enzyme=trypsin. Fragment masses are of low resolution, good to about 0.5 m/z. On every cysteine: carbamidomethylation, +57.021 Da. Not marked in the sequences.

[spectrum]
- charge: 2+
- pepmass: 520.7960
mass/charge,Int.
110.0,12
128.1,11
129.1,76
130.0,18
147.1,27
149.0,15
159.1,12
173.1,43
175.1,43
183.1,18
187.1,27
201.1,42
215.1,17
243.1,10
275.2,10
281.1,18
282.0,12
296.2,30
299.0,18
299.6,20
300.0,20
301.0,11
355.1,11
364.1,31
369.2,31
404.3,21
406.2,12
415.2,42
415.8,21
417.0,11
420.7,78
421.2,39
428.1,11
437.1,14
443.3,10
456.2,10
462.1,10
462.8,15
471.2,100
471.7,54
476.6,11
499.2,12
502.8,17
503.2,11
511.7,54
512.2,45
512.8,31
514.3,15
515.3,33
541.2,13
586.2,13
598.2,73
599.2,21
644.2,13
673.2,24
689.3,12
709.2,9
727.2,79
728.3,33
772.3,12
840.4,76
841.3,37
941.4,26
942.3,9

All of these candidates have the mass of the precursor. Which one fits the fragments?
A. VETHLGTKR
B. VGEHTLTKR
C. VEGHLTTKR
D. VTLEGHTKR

Final answer: D, VTLEGHTKR. Looking at matched b and y ions, we get 5 for A, 6 for B, 5 for C and 14 for D.

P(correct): 0.99
Identified fragments: y1 = 175.1; y3 = 404.3; y4 = 541.2; y5 = 598.2; y5(2+) = 299.6; y6 = 727.2; y6(2+) = 364.1; y7 = 840.4; y7(2+) = 420.7; y8 = 941.4; y8(2+) = 471.2; b2 = 201.1; b4 = 443.3; y6-H2O = 709.2; b2-H2O = 183.1; b3-H2O = 296.2; a2 = 173.1; precursor-H2O(2+) = 511.7; immonium H = 110.0; y5+i = 599.2; y6+i = 728.3; y7+i = 841.3; y8+i = 942.3